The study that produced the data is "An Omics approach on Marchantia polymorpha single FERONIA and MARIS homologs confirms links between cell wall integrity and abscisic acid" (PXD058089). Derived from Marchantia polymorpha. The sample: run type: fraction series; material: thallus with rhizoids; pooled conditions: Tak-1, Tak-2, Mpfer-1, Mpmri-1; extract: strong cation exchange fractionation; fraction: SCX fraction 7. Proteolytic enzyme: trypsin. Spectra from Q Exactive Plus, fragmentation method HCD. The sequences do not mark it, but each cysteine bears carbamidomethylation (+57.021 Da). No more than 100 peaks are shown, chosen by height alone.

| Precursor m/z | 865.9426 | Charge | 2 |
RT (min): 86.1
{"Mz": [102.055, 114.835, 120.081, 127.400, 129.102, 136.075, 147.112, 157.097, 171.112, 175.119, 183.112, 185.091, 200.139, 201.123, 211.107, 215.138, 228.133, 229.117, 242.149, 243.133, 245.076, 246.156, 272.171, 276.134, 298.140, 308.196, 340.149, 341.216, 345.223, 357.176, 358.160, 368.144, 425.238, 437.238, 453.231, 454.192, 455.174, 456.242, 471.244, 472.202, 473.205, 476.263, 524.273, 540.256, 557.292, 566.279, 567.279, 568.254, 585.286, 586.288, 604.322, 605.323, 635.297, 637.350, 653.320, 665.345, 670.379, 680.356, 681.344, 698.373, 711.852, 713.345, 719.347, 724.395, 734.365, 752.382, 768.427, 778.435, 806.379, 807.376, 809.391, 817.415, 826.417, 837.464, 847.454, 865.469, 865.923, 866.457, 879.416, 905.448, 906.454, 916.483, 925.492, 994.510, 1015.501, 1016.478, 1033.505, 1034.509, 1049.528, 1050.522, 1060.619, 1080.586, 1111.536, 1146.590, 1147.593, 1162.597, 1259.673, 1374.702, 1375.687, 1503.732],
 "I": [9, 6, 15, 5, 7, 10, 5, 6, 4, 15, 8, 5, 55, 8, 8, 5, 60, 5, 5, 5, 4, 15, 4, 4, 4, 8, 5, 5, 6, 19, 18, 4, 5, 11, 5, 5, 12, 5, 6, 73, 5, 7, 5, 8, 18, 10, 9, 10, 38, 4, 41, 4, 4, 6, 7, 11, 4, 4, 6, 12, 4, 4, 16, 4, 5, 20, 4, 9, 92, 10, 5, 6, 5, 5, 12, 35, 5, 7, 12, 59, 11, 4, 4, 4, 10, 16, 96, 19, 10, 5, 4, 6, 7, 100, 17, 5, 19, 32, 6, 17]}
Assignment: NLEDIIQVSDGAMVAR
Conf.: secure, 99%
Not ruled out: nothing close
Modified residues: none; Monoisotopic mass: 1729.8669 Da; Precursor error: +2.2 ppm; Matched intensity: 76%; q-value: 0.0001; From protein: Pyruvate kinase (AXG93_3833s1110, A0A176VLF3); Protein positions: 378-393; Species: Marchantia polymorpha; Measured neutral mass: 1729.871 Da; Order not fixed by the main ion series: N1-L2, G11-A12
Peak labels: imm. E 102.06, int VA 171.11, y1 175.12, a2 200.14, int DI-CO 201.12, b2-NH3 211.11, int LE-CO 215.14, b2 228.13, int DI 229.12, int IQ 242.15, int LE 243.13, int ED 245.08, y2 246.16, b3-NH3 340.15, int IQV 341.22, y3 345.22, b3 357.18, int LED 358.16, y9²⁺ 453.23, b4-H2O 454.19, b4-NH3 455.17, int LEDI 471.24, b4 472.20, b4 M+1 473.21, y4 476.26, a5 557.29, b5-NH3 568.25, b5 585.29, b5 M+1 586.29, y6 604.32, y6 M+1 605.32, a6 670.38, b6-H2O 680.36, b6-NH3 681.34, b6 698.37, y7 719.35, y14²⁺ 752.38, y8 806.38, y8 M+1 807.38, y9 905.45, y9 M+1 906.45, b8 925.49, b9-H2O 994.51, y10-H2O 1015.50, y10-NH3 1016.48, y10 1033.51, y10 M+1 1034.51, y11 1146.59, y11 M+1 1147.59, y12 1259.67, y13 1374.70, y14 1503.73